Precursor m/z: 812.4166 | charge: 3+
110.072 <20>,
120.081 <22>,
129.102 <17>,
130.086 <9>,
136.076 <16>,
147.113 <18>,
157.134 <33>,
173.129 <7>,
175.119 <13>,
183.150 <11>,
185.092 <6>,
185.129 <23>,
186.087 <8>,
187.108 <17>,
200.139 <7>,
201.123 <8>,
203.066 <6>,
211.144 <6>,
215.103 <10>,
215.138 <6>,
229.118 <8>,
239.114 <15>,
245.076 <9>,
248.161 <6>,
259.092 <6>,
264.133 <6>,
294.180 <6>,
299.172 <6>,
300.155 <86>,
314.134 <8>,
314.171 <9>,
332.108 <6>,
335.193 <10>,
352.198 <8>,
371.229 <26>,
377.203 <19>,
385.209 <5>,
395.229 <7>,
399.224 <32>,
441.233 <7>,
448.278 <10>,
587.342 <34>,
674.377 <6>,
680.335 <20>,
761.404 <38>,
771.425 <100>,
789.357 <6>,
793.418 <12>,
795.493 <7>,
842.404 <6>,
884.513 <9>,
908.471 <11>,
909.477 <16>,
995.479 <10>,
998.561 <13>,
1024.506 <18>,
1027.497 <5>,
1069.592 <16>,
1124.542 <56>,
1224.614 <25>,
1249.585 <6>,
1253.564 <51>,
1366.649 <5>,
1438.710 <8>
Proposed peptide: THLNN[+0.9840]VLSDEEIANLPSPITEK (prob. 0.50); else THLN[+0.9840]NVLSDEEIANLPSPITEK (prob. 0.45)
The peaks do not settle the modification site.
Peaks accounted for under the best match: {"y1 +K": 147.113, "y3 +TE": 377.203, "y5 +PI": 587.342, "y6 +S": 674.377, "y7 +P": 771.425, "y8 +L": 884.513, "y9 +N": 998.561, "y10 +A": 1069.592, "b2 +TH": 239.114, "b3 +L": 352.198, "b6 +NN[+0.9840]V": 680.335, "b7 +L": 793.418, "b9 +SD": 995.479, "b11 +EE": 1253.564, "b12 +I": 1366.649, "y1-H2O": 129.102, "y1-NH3": 130.086, "int. IA-CO": 157.134, "int. LS-CO": 173.129, "int. LP-CO": 183.150, "int. PS": 185.092, "int. IA": 185.129, "int. AN": 186.087, "int. N[+0.9840]V-CO": 187.108, "int. LS": 201.123, "int. SD": 203.066, "int. LP": 211.144, "int. N[+0.9840]V": 215.103, "int. IT": 215.138, "int. DE": 245.076, "int. EE": 259.092, "int. IAN": 299.172, "int. EIA": 314.171, "int. SDE": 332.108, "int. LPSP": 395.229, "int. SPIT": 399.224, "int. PITE": 441.233, "Imm-H": 110.072}

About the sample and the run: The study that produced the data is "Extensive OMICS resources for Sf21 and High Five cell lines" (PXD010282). Species in the dataset: Spodoptera frugiperda and Trichoplusia ni. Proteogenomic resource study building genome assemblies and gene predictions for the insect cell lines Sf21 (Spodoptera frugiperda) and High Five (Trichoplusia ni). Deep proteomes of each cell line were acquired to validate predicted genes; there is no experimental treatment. Recorded for this sample: strain: Sf21; material: cells; extract: tryptic peptides, high pH reversed-phase prefractionated; method: MaxQuant Andromeda peak list, HCD FTMS. For digestion, trypsin was used. Peaks come from MaxQuant's processed lists, in which most multiply charged fragments are given as 1+.